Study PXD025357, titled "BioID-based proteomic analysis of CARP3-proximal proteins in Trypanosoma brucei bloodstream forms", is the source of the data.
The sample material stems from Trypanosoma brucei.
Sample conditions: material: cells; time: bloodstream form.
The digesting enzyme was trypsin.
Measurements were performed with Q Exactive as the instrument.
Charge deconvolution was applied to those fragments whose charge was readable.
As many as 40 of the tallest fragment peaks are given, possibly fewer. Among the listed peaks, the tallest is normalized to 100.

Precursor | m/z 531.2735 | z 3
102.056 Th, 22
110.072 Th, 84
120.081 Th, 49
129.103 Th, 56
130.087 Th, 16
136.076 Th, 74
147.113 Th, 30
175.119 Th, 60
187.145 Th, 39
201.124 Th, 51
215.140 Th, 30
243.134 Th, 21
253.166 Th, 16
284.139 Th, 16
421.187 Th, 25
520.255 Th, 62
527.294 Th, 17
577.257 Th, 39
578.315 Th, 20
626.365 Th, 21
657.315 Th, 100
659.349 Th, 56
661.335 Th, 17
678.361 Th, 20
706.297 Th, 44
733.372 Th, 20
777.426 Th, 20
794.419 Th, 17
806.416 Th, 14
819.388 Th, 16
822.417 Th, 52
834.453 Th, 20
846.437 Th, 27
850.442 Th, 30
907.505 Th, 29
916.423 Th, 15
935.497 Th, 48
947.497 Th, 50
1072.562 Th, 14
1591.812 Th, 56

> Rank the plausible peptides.
LRPYEYIHVMDR (99%)

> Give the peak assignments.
[(657.315, "y5"), (110.072, "immonium H"), (136.076, "immonium Y"), (520.255, "y4"), (175.119, "y1"), (659.349, "b5"), (1591.812, "precursor"), (822.417, "b6"), (935.497, "b7"), (907.505, "a7"), (421.187, "y3"), (102.056, "immonium E"), (794.419, "a6"), (253.166, "b2-17"), (1072.562, "b8")]

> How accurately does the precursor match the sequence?
Error +0.6 ppm vs. calculated m/z 531.2732.

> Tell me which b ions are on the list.
b5, b6, b7 and b8.

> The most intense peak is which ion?
The peak at m/z 657.315 is assigned to y5, which represents the last 5 residues (HVMDR), charge 1+.